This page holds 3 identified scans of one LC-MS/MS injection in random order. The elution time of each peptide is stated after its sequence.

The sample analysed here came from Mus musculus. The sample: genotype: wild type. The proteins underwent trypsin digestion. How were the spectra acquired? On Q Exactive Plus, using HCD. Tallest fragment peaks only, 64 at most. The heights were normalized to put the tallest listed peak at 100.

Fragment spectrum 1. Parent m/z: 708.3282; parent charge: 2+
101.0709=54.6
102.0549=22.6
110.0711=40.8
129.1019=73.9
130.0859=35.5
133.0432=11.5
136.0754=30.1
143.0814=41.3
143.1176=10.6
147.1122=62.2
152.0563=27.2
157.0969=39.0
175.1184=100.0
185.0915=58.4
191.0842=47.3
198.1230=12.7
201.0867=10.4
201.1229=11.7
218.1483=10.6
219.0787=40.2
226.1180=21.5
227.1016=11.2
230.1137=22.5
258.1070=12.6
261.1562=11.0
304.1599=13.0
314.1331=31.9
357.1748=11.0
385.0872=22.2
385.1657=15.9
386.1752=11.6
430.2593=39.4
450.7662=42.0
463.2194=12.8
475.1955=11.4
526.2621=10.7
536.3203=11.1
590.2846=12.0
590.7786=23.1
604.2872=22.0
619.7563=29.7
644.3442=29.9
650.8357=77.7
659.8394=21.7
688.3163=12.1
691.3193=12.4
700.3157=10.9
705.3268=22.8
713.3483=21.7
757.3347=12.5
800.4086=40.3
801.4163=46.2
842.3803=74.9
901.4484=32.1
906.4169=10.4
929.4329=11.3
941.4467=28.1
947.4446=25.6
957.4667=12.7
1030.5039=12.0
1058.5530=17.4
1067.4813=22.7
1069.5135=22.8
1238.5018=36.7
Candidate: SMQQVHQC[+57.0215]IER
ID confidence: 0.99
Fragment assignments: y1 175.1184 | y6 842.3803 | immonium Q 101.0709 | a2 191.0842 | immonium H 110.0711 | b2 219.0787 | y7 941.4467 | y9-NH3++ 590.7786 | y5 705.3268 | y8 1069.5135 | immonium E 102.0549 | y2 304.1599 | y5-NH3 688.3163 | y9-H2O++ 590.2846 | immonium C(cam) 133.0432 | b4 475.1955 | y8-H2O++ 526.2621
Recorded at 38.5 min

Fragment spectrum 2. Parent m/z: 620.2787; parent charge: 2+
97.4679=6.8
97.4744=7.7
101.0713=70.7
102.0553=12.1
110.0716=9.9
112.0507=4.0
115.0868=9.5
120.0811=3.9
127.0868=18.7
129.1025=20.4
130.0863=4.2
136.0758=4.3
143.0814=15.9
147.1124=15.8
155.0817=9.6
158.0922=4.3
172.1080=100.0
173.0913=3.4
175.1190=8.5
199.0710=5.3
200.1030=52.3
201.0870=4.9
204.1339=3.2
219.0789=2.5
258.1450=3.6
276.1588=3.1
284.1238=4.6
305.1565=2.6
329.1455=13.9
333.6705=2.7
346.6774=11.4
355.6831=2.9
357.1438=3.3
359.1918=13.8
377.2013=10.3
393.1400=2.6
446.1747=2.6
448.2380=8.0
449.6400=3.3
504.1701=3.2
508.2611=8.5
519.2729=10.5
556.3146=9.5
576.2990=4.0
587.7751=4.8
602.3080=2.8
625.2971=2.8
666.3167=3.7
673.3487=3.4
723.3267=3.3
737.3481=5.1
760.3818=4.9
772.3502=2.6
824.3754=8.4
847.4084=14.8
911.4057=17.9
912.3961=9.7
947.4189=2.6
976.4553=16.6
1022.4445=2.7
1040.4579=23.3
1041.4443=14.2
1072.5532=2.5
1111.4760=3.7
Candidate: [+57.0215]-AAESSAM[+15.9949]AATEK
ID confidence: 0.85
Other contenders: something unlisted [0.15]
Fragment assignments: a2 172.1080 | a1 101.0713 | b2 200.1030 | y10 1040.4579 | y1-H2O 129.1025 | y9 911.4057 | y10-CH4SO 976.4553 | AA internal 143.0814 | y1 147.1124 | y9-CH4SO 847.4084 | b3 329.1455 | y3-H2O 359.1918 | immonium E 102.0553 | y5 519.2729 | y3 377.2013 | AT-H2O internal 155.0817 | AA-CO internal 115.0868 | y8 824.3754 | y4 448.2380 | y7 737.3481 | y8-CH4SO 760.3818 | AE internal 201.0870 | y1-NH3 130.0863 | y6 666.3167 | y11 1111.4760 | y2-H2O 258.1450 | y7-CH4SO 673.3487 | AT internal 173.0913 | y2 276.1588 | y10-H2O 1022.4445 | SSAM[+15.9949] internal 393.1400 | AM[+15.9949] internal 219.0789
Recorded at 22.2 min

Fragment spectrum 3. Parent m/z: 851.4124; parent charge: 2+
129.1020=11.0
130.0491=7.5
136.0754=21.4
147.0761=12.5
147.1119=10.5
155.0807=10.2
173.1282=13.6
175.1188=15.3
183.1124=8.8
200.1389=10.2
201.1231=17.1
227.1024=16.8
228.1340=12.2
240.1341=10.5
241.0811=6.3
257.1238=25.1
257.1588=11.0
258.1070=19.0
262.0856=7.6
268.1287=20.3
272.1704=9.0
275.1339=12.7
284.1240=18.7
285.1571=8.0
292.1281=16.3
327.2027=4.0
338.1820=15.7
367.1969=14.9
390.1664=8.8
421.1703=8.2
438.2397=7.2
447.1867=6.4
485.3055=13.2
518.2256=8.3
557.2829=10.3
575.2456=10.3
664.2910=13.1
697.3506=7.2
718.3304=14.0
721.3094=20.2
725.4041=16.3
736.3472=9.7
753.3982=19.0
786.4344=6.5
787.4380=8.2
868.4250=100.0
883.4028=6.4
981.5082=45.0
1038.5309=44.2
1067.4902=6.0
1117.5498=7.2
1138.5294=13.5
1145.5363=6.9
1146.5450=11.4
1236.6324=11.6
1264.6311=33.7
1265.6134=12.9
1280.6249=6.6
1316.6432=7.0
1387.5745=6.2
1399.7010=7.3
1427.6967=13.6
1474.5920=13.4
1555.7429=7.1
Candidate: RQASGGPVDIGPEYQQ
ID confidence: 0.99
Fragment assignments: b9 868.4250 | b10 981.5082 | b11 1038.5309 | b13 1264.6311 | y2-H2O 257.1238 | immonium Y 136.0754 | y6 721.3094 | y2-NH3 258.1070 | b8 753.3982 | GPE internal 284.1240 | PE internal 227.1024 | YQ internal 292.1281 | a8 725.4041 | b14 1427.6967 | y5 664.2910 | y2 275.1339 | y1 147.0761 | a13 1236.6324 | b6 557.2829 | GP internal 155.0807 | PEY internal 390.1664 | PEYQ internal 518.2256 | y3-NH3 421.1703 | y1-NH3 130.0491 | a14 1399.7010 | b15 1555.7429 | y10 1145.5363 | GPEY internal 447.1867
Recorded at 66.9 min